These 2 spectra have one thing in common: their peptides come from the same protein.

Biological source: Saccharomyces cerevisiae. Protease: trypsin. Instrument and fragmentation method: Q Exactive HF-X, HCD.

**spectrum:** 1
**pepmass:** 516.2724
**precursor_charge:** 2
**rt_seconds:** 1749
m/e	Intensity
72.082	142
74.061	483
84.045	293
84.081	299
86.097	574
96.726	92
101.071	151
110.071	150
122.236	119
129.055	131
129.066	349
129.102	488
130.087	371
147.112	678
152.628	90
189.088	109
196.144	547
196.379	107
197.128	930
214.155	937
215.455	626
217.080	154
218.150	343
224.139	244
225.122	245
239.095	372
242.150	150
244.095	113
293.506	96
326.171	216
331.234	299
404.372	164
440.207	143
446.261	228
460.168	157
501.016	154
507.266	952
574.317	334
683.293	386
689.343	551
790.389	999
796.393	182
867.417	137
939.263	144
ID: QITDQDLAK
P(correct): 0.99
Close rivals: none close
Ions assigned:
m/z 790.389: y7
m/z 507.266: precursor-H2O²⁺
m/z 214.155: a2
m/z 147.112: y1
m/z 86.097: immonium L/I
m/z 689.343: y6
m/z 129.102: y1-H2O
m/z 74.061: immonium T
m/z 683.293: b6-H2O
m/z 130.087: y1-NH3
m/z 218.150: y2
m/z 574.317: y5
m/z 331.234: y3
m/z 84.081: immonium K-NH3
m/z 84.045: immonium Q-NH3
m/z 225.122: b2-NH3
m/z 224.139: b2-H2O
m/z 446.261: y4
m/z 326.171: b3-NH3
m/z 796.393: b7-H2O
m/z 460.168: int(TDQD)
m/z 217.080: int(TD)
m/z 101.071: a1
m/z 242.150: b2
m/z 440.207: b4-H2O
m/z 867.417: b8-H2O
m/z 244.095: int(DQ)
m/z 189.088: int(TD-CO)

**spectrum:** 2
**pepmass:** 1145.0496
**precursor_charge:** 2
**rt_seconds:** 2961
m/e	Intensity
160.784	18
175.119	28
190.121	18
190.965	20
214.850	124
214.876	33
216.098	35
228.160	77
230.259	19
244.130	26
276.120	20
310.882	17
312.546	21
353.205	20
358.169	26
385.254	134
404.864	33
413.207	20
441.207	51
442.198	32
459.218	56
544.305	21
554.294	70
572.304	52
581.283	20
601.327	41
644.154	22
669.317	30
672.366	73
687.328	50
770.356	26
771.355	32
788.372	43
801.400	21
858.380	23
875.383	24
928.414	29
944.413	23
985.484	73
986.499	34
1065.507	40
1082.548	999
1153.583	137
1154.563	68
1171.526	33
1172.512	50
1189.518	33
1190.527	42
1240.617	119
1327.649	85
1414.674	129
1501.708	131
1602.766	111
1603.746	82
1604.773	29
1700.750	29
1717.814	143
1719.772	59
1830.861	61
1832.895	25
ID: SGVNTLDTSSSSAPPSEASEPLR
P(correct): 0.99
Close rivals: none close
Ions assigned:
m/z 1082.548: y10
m/z 1153.583: y11
m/z 385.254: y3
m/z 1501.708: y15
m/z 1414.674: y14
m/z 1240.617: y12
m/z 1602.766: y16
m/z 1327.649: y13
m/z 985.484: y9
m/z 672.366: y6
m/z 554.294: b6-H2O
m/z 1830.861: y18
m/z 459.218: b5
m/z 572.304: b6
m/z 441.207: b5-H2O
m/z 687.328: b7
m/z 788.372: b8
m/z 1190.527: b13-NH3
m/z 601.327: y5
m/z 1065.507: y10-NH3
m/z 216.098: int(NT)
m/z 1189.518: b13-H2O
m/z 771.355: b8-NH3
m/z 442.198: b5-NH3
m/z 669.317: b7-H2O
m/z 1700.750: y17-NH3
m/z 175.119: y1
m/z 244.130: b3
m/z 358.169: b4
m/z 770.356: b8-H2O
m/z 858.380: b9-NH3
m/z 944.413: b10-H2O
m/z 801.400: y7
m/z 544.305: a6
m/z 276.120: int(TSS)

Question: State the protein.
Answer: DNA replication licensing factor MCM4 (MCM4, P30665).

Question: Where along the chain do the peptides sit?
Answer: SGVNTLDTSSSSAPPSEASEPLR (156-178), QITDQDLAK (500-508).

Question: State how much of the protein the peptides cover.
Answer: 3% (32 of 933 residues).